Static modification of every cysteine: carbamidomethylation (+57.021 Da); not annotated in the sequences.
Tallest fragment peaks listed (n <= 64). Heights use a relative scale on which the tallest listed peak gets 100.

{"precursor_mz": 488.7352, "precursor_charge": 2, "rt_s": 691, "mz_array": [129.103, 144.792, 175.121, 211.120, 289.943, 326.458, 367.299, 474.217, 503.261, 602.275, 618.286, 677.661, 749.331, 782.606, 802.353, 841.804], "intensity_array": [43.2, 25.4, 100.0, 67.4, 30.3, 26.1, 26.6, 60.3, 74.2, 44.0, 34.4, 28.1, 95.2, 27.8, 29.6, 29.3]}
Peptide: ARMDQAER
Match confidence: 99%
Modified residues: none; Elemental formula: C37H65N15O14S; Monoisotopic mass: 975.4556 Da
Peak assignments: {"y1": 175.121, "b2-NH3": 211.120, "b4": 474.217, "y4": 503.261, "b5": 602.275, "y5": 618.286, "y6": 749.331, "b7": 802.353}

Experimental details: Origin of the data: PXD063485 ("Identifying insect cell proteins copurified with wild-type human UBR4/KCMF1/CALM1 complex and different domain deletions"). Material from Trichoplusia ni was analysed. Sample details: strain: High Five cells; material: purified recombinant human UBR4/KCMF1/CALM1 complex with copurified insect proteins; extract: HisTrap affinity and size-exclusion purification. Enzyme: trypsin. Acquired on Orbitrap Exploris 480 with HCD.